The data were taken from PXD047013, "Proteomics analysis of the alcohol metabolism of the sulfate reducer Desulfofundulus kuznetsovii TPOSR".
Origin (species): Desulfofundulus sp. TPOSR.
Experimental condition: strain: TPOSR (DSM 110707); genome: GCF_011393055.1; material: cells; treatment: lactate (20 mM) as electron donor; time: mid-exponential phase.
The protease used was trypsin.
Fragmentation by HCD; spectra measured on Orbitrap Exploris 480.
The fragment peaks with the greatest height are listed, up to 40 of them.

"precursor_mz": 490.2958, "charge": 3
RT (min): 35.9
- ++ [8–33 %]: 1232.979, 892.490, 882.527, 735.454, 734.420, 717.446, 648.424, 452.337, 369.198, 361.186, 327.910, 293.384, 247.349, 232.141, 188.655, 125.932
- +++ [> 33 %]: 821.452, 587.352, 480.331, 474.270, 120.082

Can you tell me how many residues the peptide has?
13 residues.

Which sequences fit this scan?
RIPLPASFILEGR
Confidence: 99%

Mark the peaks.
232.14 [y_2], 361.19 [y_3], 474.27 [y_4], 587.35 [y_5], 734.42 [y_6], 821.45 [y_7], 892.49 [y_8], 480.33 [b_4], 648.42 [b_6], 735.45 [b_7], 882.53 [b_8], 717.45 [b_7-H2O], 452.34 [a_4], 120.08 [immonium F]

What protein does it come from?
Predicted ATPase of the ABC class (SAMN02745219_00454, A0A1M6BNC2, Desulfofundulus thermosubterraneus), residues 453 to 465.

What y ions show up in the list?
y2, y3, y4, y5, y6, y7 and y8.